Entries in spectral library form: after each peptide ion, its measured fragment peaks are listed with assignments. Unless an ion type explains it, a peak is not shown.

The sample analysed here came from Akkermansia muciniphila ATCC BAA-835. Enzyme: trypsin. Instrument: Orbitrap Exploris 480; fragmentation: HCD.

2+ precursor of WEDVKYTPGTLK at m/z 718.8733
102.055 5 imm. E
129.102 65 y1-H2O
130.086 18 y1-NH3
136.075 6 imm. Y
147.113 40 y1
159.092 57 imm. W
228.172 5 internal VK
238.119 4 internal TPG-H2O
242.187 4 y2-H2O
245.077 4 internal ED
256.129 7 internal TPG
260.197 21 y2
288.135 21 a2
300.173 4 y6-NH3^2+
316.129 32 b2
344.146 4 internal EDV
361.244 6 y3
369.215 7 internal PGTL
418.267 6 y4
431.156 70 b3
454.271 12 y8^2+
497.309 13 y5-H2O
502.230 22 a4
503.801 13 y9^2+
515.319 100 y5
530.225 16 b4
552.311 4 y10-H2O^2+
561.314 30 y10^2+
598.359 6 y6-H2O
616.367 45 y6
616.829 11 y11-H2O^2+
625.835 26 y11^2+
641.293 5 b5-NH3
658.323 5 b5
709.868 19 precursor-H2O^2+
710.362 60 precursor-NH3^2+
761.419 19 y7-H2O
779.430 91 y7
803.369 7 b6-H2O
804.357 6 b6-NH3
821.385 12 b6
889.518 8 y8-H2O
904.420 5 b7-H2O
905.409 10 b7-NH3
907.526 77 y8
922.431 18 b7
1006.594 30 y9
1076.507 5 b9
1103.609 7 y10-H2O
1104.598 4 y10-NH3
1121.619 63 y10
1159.545 9 b10-H2O
1177.552 11 b10
1232.656 5 y11-H2O
1250.664 20 y11
1262.651 8 a11
1290.631 8 b11
Conf.: 99%